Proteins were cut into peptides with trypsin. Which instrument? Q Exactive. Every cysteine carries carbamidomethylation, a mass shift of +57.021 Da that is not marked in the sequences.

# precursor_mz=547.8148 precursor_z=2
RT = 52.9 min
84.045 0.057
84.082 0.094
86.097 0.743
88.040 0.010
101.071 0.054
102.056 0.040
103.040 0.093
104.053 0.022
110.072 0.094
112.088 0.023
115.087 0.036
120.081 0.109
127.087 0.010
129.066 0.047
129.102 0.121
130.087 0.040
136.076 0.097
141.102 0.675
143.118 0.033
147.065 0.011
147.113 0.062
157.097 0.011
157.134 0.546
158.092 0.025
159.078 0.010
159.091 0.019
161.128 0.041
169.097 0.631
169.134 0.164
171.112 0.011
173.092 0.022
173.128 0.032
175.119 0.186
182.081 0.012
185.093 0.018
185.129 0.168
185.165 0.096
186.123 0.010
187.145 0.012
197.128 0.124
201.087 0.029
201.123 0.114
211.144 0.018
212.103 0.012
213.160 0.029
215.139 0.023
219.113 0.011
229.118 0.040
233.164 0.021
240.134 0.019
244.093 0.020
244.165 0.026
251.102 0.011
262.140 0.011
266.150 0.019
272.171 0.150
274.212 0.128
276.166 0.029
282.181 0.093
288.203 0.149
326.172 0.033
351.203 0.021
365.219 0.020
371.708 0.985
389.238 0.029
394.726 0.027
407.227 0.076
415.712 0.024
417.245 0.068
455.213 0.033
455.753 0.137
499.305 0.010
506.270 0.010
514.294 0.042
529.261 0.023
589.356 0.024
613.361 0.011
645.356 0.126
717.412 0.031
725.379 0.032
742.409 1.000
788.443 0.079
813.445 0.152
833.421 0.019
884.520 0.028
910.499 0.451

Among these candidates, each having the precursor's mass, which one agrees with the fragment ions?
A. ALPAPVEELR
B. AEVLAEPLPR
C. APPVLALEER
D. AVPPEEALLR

The answer is A. Matching b and y ions: 12 for A, 3 for B, 4 for C and 4 for D.

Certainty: near certain, 99%
What each peak is: 175.119 (y1+), 288.203 (y2+), 417.245 (y3+), 645.356 (y5+), 742.409 (y6+), 371.708 (y6++), 813.445 (y7+), 407.227 (y7++), 910.499 (y8+), 455.753 (y8++), 185.129 (b2+), 282.181 (b3+), 158.092 (y1-NH3+), 529.261 (y4-NH3+), 725.379 (y6-NH3+), 157.134 (a2+), 141.102 (internal PA-CO), 169.097 (internal PA), 169.134 (internal PV-CO), 197.128 (internal PV), 201.123 (internal VE-CO), 211.144 (internal LP), 229.118 (internal VE), 266.150 (internal PAP), 326.172 (internal PVE), 365.219 (internal PAPV), 455.213 (internal PVEE), 84.045 (imm E-H2O), 86.097 (imm L/I), 102.056 (imm E), 112.088 (imm R-NH3)